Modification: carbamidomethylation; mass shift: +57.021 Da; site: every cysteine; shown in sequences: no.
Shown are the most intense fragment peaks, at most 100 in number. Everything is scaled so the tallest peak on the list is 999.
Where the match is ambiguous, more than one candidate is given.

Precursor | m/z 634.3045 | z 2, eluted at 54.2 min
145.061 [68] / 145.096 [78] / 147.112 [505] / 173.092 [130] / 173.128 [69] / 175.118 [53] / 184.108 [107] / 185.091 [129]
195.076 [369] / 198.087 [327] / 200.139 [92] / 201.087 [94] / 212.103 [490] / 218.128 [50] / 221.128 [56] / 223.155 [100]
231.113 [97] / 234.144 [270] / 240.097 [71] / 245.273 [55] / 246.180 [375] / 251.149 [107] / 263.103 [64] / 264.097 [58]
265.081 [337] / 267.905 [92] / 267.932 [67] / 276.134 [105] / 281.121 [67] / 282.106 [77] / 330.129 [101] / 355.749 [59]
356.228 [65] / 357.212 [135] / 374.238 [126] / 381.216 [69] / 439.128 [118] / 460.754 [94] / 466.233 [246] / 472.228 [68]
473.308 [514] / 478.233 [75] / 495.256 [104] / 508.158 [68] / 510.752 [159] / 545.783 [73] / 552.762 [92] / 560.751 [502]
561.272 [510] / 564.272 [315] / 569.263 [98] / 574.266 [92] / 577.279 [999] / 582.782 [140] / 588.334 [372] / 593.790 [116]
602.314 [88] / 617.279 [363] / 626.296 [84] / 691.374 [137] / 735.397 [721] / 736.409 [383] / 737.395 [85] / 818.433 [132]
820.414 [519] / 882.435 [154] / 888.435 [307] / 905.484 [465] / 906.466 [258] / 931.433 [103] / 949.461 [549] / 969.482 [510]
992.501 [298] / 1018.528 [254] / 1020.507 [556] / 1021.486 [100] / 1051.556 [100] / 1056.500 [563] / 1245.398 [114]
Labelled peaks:
ion	m/z
y1 +K	147.112
y2 +V	246.180
y3 +Q	374.238
y4 +V	473.308
y5 +D	588.334
y6 +F	735.397
y7 +M(ox)	882.435
y9 +SS	1056.500
y10²⁺ +P	577.279
b2 +NP	212.103
y3-H2O	356.228
y3-NH3	357.212
y7-CH4SO	818.433
y9-CH4SO	992.501
b2-NH3	195.076
b3-H2O	281.121
b3-NH3	282.106
a2	184.108
Candidates, best first:
#1 NPSSM(ox)FDVQVK | 99%
Modifications: oxidation on M5; Chemical formula: C54H86N14O19S; Matched intensity: 36%; Source protein: Glycogen phosphorylase, liver form (PYGL, P06737); Location: 559-569; Organism: Homo sapiens; Order taken from the database: none

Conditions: Sample species: Homo sapiens. Conditions of this sample: strain: NB4; material: cells; medium: RPMI-1640; method: label-free nanoLC-MS/MS, Q Exactive, Top10 HCD. Fragmentation was done with HCD.